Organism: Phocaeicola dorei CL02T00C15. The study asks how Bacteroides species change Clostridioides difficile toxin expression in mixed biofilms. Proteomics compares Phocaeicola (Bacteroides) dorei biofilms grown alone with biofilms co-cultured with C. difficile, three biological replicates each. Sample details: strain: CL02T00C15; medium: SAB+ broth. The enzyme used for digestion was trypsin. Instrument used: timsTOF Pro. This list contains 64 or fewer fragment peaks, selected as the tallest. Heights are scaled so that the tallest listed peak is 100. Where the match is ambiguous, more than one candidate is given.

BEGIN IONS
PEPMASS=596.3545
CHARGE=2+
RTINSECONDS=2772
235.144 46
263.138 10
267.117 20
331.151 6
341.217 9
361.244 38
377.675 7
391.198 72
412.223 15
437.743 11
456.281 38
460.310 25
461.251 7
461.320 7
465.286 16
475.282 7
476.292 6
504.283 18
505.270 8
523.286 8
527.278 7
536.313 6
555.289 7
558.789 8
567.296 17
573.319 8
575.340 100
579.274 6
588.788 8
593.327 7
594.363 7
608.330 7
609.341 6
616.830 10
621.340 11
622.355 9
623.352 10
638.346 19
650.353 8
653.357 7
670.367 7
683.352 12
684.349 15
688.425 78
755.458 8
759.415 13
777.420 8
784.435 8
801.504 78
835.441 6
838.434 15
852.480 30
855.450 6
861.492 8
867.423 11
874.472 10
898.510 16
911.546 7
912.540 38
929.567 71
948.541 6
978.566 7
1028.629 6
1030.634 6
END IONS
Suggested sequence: YVQLLN(+0.98)VTLK
Match confidence: very high
Formula: C56H94N12O16; Calculated monoisotopic mass: 1190.6911 Da; Precursor error: +2.8 ppm; Matched intensity: 59%; Bonds covered: 7 of 9; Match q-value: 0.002; Order not shown by the fragments: T8-K10
Interpreted peaks:
mz,ion
235.144,a2
263.138,b2
341.217,int. VQL
361.244,y3
391.198,b3
456.281,y8-H2O^2
460.310,y4
465.286,y8^2
504.283,b4
575.340,y5
688.425,y6
801.504,y7
911.546,y8-H2O
912.540,y8-NH3
929.567,y8
1028.629,y9